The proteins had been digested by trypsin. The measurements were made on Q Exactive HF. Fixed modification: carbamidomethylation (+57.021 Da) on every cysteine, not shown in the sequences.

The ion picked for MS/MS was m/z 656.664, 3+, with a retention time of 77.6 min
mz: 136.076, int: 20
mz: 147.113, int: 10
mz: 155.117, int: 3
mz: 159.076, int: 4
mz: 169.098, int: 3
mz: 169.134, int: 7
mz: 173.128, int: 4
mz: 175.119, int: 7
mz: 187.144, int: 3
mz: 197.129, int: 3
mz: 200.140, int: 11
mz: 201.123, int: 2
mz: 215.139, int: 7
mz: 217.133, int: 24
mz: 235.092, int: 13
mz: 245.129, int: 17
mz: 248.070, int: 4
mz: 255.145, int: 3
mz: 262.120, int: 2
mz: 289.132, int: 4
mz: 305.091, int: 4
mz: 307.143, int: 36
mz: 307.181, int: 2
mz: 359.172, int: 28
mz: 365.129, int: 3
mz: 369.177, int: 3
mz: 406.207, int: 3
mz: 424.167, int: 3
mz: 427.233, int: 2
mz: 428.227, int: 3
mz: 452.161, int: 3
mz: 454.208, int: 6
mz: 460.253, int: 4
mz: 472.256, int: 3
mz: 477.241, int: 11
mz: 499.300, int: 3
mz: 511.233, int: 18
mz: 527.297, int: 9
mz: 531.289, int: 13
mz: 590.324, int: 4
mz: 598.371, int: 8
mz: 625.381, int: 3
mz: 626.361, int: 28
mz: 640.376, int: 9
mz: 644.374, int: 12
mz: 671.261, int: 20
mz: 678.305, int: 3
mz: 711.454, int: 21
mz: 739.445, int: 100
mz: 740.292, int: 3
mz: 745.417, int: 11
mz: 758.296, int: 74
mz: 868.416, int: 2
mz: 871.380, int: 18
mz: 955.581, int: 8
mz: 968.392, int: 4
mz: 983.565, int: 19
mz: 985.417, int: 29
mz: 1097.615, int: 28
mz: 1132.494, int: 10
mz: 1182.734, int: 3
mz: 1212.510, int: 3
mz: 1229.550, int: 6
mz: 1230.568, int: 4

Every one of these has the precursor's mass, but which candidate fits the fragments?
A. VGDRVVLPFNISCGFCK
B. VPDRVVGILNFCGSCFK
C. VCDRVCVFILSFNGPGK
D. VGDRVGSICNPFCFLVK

A, peptide VGDRVVLPFNISCGFCK.

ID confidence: high, 99%
Interpreted peaks: 147.11 y1, 173.13 int IS-CO, 201.12 int IS, 217.13 int PF-CO, 245.13 int PF, 248.07 int SC, 255.15 b5-H2O++, 262.12 int FN, 289.13 y2-H2O, 305.09 int SCG, 307.14 y2, 359.17 int PFN, 365.13 int CGF, 428.23 b4, 452.16 int SCGF, 454.21 y3, 472.26 int LPFN, 499.30 a5, 511.23 y4, 527.30 b5, 598.37 a6, 626.36 b6, 671.26 y5, 711.45 a7, 739.45 b7, 740.29 y6-H2O, 758.30 y6, 871.38 y7, 968.39 y8-NH3, 983.57 b9, 985.42 y8, 1097.62 b10, 1132.49 y9, 1212.51 y10-NH3, 1229.55 y10